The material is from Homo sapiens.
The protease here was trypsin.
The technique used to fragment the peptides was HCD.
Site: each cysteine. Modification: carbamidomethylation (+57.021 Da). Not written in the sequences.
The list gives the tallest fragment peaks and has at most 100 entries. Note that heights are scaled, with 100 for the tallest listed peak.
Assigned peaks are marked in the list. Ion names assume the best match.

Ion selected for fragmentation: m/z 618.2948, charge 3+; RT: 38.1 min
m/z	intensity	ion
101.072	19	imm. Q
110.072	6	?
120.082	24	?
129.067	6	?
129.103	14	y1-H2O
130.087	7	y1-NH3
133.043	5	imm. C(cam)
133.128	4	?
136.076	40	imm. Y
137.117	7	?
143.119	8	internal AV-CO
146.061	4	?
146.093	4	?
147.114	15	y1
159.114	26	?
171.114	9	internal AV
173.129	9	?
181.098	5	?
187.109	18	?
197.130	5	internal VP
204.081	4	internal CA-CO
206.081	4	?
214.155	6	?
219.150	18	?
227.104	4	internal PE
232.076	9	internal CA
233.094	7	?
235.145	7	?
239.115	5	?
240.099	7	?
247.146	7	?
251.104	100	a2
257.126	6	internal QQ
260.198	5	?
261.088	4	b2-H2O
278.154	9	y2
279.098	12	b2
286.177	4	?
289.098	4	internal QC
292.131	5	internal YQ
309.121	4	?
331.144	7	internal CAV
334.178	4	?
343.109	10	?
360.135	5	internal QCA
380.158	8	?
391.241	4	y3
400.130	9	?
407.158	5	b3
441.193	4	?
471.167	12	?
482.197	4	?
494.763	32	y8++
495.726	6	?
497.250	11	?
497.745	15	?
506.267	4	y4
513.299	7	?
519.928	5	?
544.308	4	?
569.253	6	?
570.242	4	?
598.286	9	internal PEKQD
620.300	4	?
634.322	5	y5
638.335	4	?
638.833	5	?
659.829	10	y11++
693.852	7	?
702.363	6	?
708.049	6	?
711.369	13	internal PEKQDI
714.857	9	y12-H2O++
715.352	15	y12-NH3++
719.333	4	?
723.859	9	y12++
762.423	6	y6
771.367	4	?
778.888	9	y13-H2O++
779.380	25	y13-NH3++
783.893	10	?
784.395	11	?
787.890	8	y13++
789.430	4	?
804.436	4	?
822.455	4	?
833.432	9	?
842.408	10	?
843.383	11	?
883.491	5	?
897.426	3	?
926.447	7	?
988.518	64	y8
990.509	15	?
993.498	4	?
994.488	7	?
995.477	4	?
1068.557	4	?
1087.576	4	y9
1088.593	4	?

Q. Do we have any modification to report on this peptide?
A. Nope.

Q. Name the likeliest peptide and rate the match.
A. DYQQCAVPEKQDIMK
Est. probability: 99%

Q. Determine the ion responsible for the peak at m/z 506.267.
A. m/z 506.267 is due to y4, that is, the last 4 residues (DIMK), charge 1+.

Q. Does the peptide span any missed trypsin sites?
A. Count: 1. Location: after K10.

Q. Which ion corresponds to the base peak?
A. That peak, m/z 251.104, is a2: the first 2 residues (DY), charge 1+, minus CO.